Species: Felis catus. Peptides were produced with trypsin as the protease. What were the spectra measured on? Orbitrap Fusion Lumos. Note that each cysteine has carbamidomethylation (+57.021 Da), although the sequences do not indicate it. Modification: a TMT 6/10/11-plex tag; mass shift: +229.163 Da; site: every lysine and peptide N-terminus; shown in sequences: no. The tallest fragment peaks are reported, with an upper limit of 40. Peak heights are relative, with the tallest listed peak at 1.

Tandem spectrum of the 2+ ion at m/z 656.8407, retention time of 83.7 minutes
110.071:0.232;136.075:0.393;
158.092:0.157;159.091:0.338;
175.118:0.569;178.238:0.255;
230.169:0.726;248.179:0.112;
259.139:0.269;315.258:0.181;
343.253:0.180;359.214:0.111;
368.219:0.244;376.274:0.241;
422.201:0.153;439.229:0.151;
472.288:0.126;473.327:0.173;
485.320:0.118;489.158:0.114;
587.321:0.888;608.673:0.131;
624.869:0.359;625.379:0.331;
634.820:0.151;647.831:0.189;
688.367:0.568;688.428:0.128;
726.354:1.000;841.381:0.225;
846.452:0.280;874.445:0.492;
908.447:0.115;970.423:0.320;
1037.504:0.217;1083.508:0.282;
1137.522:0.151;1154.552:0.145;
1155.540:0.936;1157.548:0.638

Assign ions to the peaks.
175.118: y(1)
439.229: y(3)
726.354: y(5)
841.381: y(6)
970.423: y(7)
343.253: b(1)
587.321: b(3)
688.367: b(4)
874.445: b(5)
1037.504: b(6)
158.092: y(1)-NH3
259.139: y(2)-NH3
422.201: y(3)-NH3
315.258: a(1)
846.452: a(5)
647.831: p-H2O++
136.075: imm(Y)
159.091: imm(W)
230.169: whole tag

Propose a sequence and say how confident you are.
LEDTWYTR, 99%

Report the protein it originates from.
Anoctamin (ANO10, A0ABI7WDH8), residues 182 to 189.